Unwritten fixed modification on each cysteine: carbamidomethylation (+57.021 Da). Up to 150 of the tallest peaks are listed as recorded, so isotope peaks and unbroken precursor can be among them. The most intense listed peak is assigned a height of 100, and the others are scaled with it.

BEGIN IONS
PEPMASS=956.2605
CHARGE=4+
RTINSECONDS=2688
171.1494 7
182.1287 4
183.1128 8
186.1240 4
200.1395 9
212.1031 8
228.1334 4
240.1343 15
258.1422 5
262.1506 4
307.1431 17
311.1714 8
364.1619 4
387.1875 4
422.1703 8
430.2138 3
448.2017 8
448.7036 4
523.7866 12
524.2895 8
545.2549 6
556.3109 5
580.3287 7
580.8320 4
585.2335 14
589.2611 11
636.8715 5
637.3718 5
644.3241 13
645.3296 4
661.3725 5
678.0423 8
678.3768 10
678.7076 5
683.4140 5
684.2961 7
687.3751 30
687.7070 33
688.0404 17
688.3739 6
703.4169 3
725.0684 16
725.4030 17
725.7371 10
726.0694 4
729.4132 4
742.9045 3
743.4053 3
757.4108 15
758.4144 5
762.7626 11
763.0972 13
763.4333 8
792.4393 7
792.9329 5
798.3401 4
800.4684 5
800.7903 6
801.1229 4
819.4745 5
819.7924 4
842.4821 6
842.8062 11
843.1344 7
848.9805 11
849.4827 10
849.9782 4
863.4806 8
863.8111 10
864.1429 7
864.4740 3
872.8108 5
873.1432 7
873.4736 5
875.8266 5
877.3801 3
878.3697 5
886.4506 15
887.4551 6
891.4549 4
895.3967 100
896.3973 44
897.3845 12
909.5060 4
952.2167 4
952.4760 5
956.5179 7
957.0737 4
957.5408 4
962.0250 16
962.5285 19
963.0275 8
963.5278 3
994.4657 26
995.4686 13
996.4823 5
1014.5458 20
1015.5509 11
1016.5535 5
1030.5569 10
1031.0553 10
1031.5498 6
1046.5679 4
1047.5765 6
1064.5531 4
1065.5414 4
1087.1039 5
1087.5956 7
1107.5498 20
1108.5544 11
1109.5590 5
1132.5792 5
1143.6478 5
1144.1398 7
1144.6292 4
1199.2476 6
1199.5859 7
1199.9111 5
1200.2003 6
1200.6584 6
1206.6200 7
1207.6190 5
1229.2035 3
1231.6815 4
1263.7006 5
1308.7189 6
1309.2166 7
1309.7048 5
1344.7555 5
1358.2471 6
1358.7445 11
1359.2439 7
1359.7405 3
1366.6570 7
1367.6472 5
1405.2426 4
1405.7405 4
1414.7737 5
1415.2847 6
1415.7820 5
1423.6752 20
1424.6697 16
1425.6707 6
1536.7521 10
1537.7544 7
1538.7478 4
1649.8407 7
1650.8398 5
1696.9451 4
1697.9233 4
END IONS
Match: KESAEVIEKPPIYVLPEHILLGCVIVPNVYDCK (confident)
PTMs: only the fixed ones
Chemical formula: C175H281N41O50S2
Calculated monoisotopic mass: 3821.0147 Da
Error: -0.5 ppm
Share of listed intensity explained: 74%
Order not fixed by the main ion series: K1-E2, S3-E5, P11-I12, P16-E17, C32-K33
Fragment ions:
- 307.1431: y2
- 422.1703: y3
- 585.2335: y4
- 684.2961: y5
- 798.3401: y6
- 895.3967: y7
- 448.2017: y7++
- 994.4657: y8
- 1107.5498: y9
- 1206.6200: y10
- 1366.6570: y11
- 1423.6752: y12
- 1536.7521: y13
- 1649.8407: y14
- 258.1422: b2
- 545.2549: b5
- 644.3241: b6
- 757.4108: b7
- 886.4506: b8
- 1014.5458: b9
- 556.3109: b10++
- 661.3725: b12++
- 742.9045: b13++
- 792.4393: b14++
- 1696.9451: b15
- 848.9805: b15++
- 962.0250: b17++
- 1030.5569: b18++
- 687.3751: b18+++
- 1087.1039: b19++
- 725.0684: b19+++
- 1143.6478: b20++
- 762.7626: b20+++
- 800.4684: b21+++
- 819.4745: b22+++
- 1308.7189: b23++
- 872.8108: b23+++
- 1358.2471: b24++
- 1414.7737: b25++
- 877.3801: y7-H2O
- 878.3697: y7-NH3
- 240.1343: b2-H2O
- 729.4132: a7
- 212.1031: int. PN
- 311.1714: int. VPN
- 364.1619: int. PEH
- 387.1875: int. SAEV
- 430.2138: int. LGCV
- 589.2611: int. PNVYD
- 683.4140: int. PPIYVL
- 703.4169: int. PEHILL
- 448.7036: y7++ 13C
- 645.3296: b6 13C
- 687.7070: b18+++ 13C
- 688.0404: b18+++ 13C2
- 688.3739: b18+++ 13C3
- 725.4030: b19+++ 13C
- 725.7371: b19+++ 13C2
- 726.0694: b19+++ 13C3
- 743.4053: b13++ 13C
- 758.4144: b7 13C
- 763.0972: b20+++ 13C
- 763.4333: b20+++ 13C2
- 849.4827: b15++ 13C
- 849.9782: b15++ 13C2
- 873.1432: b23+++ 13C
- 873.4736: b23+++ 13C2
- 887.4551: b8 13C
- 896.3973: y7 13C
- 962.5285: b17++ 13C
- 963.0275: b17++ 13C2
- 963.5278: b17++ 13C3
- 995.4686: y8 13C
- 1015.5509: b9 13C
- 1016.5535: b9 13C2
- 1031.0553: b18++ 13C
- 1031.5498: b18++ 13C2
- 1108.5544: y9 13C
- 1109.5590: y9 13C2
- 1144.1398: b20++ 13C
- 1207.6190: y10 13C
- 1309.2166: b23++ 13C
- 1358.7445: b24++ 13C
- 1359.2439: b24++ 13C2
- 1359.7405: b24++ 13C3
- 1415.2847: b25++ 13C
- 1415.7820: b25++ 13C2
- 1424.6697: y12 13C
- 1425.6707: y12 13C2
- 1537.7544: y13 13C
- 1538.7478: y13 13C2
- 1650.8398: y14 13C

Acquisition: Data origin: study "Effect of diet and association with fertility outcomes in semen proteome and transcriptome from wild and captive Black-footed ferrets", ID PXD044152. Species: Mustela nigripes. Semen from wild and captive black-footed ferrets kept on different diets (wild prairie dog diet, control horsemeat diet, vitamin E supplemented diet, carcass diet) was profiled by proteomics and transcriptomics to explore links between diet, captivity and fertility. For proteomics, semen from animals of the same diet group was pooled because protein amounts were small. Semen pellets lysed in RIPA buffer with protease/phosphatase inhibitors; S-Trap tryptic digestion; C18 nanoLC (60 min) on Orbitrap Exploris 480, data-dependent top-30 HCD acquisition; label-free quantification with MSFragger/IonQuant. Experimental condition: material: semen (pooled by diet group); method: C18 nanoLC 60 min, Orbitrap Exploris 480, data-dependent acquisition. Cleaved with trypsin.